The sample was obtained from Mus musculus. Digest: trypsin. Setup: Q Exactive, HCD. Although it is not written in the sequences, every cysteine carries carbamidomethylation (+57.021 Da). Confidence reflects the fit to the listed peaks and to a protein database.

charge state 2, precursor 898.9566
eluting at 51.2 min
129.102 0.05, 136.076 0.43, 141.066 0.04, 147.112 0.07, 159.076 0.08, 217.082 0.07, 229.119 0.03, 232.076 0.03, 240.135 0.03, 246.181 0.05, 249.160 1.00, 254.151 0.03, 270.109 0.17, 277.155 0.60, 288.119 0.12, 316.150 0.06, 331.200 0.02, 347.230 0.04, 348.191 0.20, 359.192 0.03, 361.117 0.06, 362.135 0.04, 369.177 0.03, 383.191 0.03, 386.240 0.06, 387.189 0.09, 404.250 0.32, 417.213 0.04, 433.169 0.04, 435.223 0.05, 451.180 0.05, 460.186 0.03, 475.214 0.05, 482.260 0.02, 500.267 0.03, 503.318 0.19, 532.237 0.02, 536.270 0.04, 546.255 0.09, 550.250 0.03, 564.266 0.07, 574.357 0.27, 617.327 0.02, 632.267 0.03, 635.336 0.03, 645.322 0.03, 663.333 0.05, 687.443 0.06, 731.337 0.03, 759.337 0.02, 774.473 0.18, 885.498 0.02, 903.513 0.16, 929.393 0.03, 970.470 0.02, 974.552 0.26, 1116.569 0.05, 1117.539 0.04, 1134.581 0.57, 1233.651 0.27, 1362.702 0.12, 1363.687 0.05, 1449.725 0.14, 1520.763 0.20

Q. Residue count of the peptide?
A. The peptide is 17 residues long.

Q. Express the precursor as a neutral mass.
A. Take the m/z, subtract 1.00728, multiply what remains by 2, and you get 1795.899 Da.

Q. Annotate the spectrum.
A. y1 (147.112) | y2 (246.181) | y3 (347.230) | y4 (404.250) | y5 (503.318) | y6 (574.357) | y7 (687.443) | y8 (774.473) | y9 (903.513) | y10 (974.552) | y11 (1134.581) | y12 (1233.651) | y12^2 (617.327) | y13 (1362.702) | y14 (1449.725) | y15 (1520.763) | b2 (277.155) | b3 (348.191) | b4 (435.223) | b5 (564.266) | b6 (663.333) | y1-18 (129.102) | y4-18 (386.240) | y9-18 (885.498) | y11-18 (1116.569) | b4-18 (417.213) | b5-18 (546.255) | b6-18 (645.322) | a2 (249.160) | a5 (536.270) | a6 (635.336) | int(AS-18) (141.066) | int(AS) (159.076) | int(SE) (217.082) | int(EV) (229.119) | int(CA) (232.076) | int(ASE-18) (270.109) | int(ASE) (288.119) | int(SEV) (316.150) | int(CAE) (361.117) | int(ASEV) (387.189) | int(EVCA) (460.186) | Y immonium (136.076)

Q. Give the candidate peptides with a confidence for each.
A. YIASEVCAESIAVGTVK, 99%

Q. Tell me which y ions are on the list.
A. y1, y2, y3, y4, y5, y6, y7, y8, y9, y10, y11, y12, y13, y14 and y15.

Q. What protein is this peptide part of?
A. DNA (cytosine-5)-methyltransferase 3B (Dnmt3b, O88509), residues 607 to 623; it is shared, with other genes numbering 1.

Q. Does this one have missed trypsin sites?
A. It has none.